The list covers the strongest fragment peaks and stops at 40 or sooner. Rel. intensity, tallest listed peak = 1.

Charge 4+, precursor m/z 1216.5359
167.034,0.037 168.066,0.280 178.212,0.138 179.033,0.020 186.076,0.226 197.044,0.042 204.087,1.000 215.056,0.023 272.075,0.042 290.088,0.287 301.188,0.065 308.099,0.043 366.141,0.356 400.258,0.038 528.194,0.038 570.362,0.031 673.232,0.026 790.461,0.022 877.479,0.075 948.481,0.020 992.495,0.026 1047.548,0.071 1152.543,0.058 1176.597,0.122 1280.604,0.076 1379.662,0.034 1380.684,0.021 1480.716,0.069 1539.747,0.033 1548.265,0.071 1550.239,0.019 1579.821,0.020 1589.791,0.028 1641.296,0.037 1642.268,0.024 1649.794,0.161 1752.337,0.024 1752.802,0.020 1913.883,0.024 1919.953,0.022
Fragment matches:
mz,ion
301.19,y3 +GPK
400.26,y4 +V
570.36,y6 +GI
790.46,y8 +GY
877.48,y9 +S
992.50,y10 +D
1152.54,y11 +C[Carbamidomethyl]
1280.60,y12 +Q
1379.66,y13 +V
1480.72,y14 +T
1919.95,y18
948.48,b8
1047.55,b9 +V
1176.60,b10 +E
168.07,HexNAc-2H2O
186.08,HexNAc-H2O
204.09,HexNAc
290.09,NeuGc-H2O
308.10,NeuGc
366.14,HexHexNAc
528.19,Hex2HexNAc
1548.27,Y0(2+)
1649.79,Y1(2+)
Putative peptide: LSVDKNQYVEPEN[Glycan:HexNAc4Hex4NeuGc1]VTVQC[Carbamidomethyl]DSGYGIVGPK, high, 90%
Mods: an N-glycan of composition HexNAc4Hex4NeuGc1 on N13 and carbamidomethylation on C18
Calculated monoisotopic mass: 4862.1108 Da
Precursor mass error: +0.7 ppm
Share of listed intensity explained: 85%
Cleavages seen: 13 of 27
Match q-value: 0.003
Observed mass: 4862.114 Da
Order not shown by the fragments: L1-Y8, P11-V14, G21-Y22, G23-I24, G26-K28

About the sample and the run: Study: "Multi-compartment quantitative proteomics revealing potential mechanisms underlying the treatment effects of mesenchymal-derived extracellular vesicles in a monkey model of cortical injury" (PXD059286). Species of origin: Macaca mulatta. Proteins were proteolysed with trypsin. Instrument: Orbitrap Fusion Lumos; fragmentation: HCD.